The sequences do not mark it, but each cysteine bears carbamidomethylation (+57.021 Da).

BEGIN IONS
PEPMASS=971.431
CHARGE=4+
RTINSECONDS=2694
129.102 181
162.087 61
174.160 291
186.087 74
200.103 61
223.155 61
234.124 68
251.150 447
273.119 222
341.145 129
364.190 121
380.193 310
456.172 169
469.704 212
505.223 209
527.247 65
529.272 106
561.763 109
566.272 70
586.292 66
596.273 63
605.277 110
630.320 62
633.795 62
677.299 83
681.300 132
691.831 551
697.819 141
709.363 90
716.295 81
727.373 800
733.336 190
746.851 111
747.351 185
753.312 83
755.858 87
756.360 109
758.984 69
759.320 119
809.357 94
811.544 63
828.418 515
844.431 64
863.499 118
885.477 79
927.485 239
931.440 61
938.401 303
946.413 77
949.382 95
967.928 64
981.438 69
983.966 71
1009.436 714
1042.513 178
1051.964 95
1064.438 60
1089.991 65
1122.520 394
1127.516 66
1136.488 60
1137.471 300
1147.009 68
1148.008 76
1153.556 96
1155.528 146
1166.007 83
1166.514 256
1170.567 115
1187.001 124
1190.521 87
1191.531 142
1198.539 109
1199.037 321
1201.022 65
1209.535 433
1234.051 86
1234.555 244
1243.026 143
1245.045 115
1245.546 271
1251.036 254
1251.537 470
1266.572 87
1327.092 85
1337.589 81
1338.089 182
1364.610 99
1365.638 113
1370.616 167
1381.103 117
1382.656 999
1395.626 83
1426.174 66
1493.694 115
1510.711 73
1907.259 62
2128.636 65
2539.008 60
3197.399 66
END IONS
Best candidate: LHEWDQEALSGQASGGNDNNQVQPDQDVTPTSGTHK, carrying a sodium ion in place of a proton (+21.982 Da) at an undetermined site, probability 90%
Marked peaks:
1382.656	y13
727.373	y7
1009.436	b8
691.831	y13^2
828.418	y8
1251.537	b23^2 iso1
251.150	b2
1122.520	b9
380.193	b3
938.401	b7
1137.471	b21^2
1245.546	y24^2 iso1
1251.036	b23^2
927.485	y9
273.119	int(SGQ)
469.704	b7^2
505.223	b8^2
733.336	b13^2
747.351	y14-17^2
1338.089	y26^2 iso1
129.102	y1-18
1042.513	y10
456.172	int(PDQD)
1191.531	b10-18
697.819	b12^2
681.300	b5
341.145	int(QPD)
1187.001	b22^2
364.190	y7^2
1381.103	y27^2
1245.045	y24^2
1170.567	y11
1493.694	y14-17
1365.638	y13-17
746.851	y14-18^2
605.277	b10^2
756.360	y14^2 iso1
561.763	b9^2
529.272	y5
1153.556	y11-17
1051.964	y19^2
809.357	b6
709.363	y7-18
755.858	y14^2
1266.572	b11
1166.007	y22^2
1337.589	y26^2
186.087	int(GQ)
1510.711	y14
566.272	b4
981.438	a8
1201.022	y23-17^2
596.273	b10-18^2
630.320	y6
633.795	b11^2
223.155	a2
200.103	int(QA)
1064.438	b20-18^2

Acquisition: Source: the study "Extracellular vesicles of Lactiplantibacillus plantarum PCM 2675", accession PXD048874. The sample: organism: Lactiplantibacillus plantarum; strain: PCM 2675; material: extracellular vesicles; medium: MRS agar. The peptides result from digestion with trypsin. Instrument: Q Exactive HF.